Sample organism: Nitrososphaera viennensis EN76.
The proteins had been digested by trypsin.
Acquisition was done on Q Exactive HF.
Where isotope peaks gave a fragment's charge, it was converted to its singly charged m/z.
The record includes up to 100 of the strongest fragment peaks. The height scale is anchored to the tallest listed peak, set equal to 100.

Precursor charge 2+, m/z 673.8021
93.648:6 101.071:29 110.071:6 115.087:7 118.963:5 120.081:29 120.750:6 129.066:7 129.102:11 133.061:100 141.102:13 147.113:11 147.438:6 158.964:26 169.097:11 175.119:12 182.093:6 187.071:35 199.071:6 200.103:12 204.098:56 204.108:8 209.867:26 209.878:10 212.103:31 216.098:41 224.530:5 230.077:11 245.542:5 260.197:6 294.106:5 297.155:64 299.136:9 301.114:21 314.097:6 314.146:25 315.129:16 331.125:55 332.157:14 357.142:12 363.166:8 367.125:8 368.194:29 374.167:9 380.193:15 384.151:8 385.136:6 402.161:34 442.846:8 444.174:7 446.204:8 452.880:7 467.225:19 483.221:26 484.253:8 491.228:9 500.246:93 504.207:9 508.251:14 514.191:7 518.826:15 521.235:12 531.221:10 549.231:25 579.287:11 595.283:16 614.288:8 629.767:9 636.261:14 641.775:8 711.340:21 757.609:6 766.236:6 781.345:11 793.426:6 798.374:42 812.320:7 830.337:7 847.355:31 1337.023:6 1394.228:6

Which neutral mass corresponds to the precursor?
Result 1345.590 Da; calc: (m/z − 1.00728) × 2.

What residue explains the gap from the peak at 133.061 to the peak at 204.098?
The gap comes to 71.037. The residue that fits is alanine (A), residue mass 71.037.

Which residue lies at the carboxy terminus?
The residue is asparagine (N).

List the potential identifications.
TNDAFSPNPAQAN
Confidence: 99%

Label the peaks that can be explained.
133.06 is y1, 500.25 is y5, 297.16 is internal PAQ, 204.10 is y2, 331.13 is b3, 798.37 is y8, 216.10 is b2, 187.07 is y2-NH3, 402.16 is b4, 847.36 is b8, 212.10 is internal PN, 120.08 is immonium F, 368.19 is internal PAQA, 101.07 is immonium Q, 483.22 is y5-NH3, 549.23 is b5, 314.15 is y3-H2O, 711.34 is y7, 301.11 is internal NDA, 315.13 is y3-NH3, 380.19 is internal PNPA, 508.25 is internal PNPAQ, 636.26 is b6, 332.16 is y3, 141.10 is internal PA-CO, 521.24 is a5, 200.10 is internal AQ, 169.10 is internal PA, 781.35 is y8-NH3, 230.08 is internal ND, 579.29 is internal PNPAQA, 531.22 is b5-H2O, 374.17 is a4, 299.14 is internal SPN, 384.15 is b4-H2O, 446.20 is internal FSPN, 614.29 is y6, 830.34 is b8-NH3, 314.10 is b3-NH3, 385.14 is b4-NH3, 199.07 is b2-NH3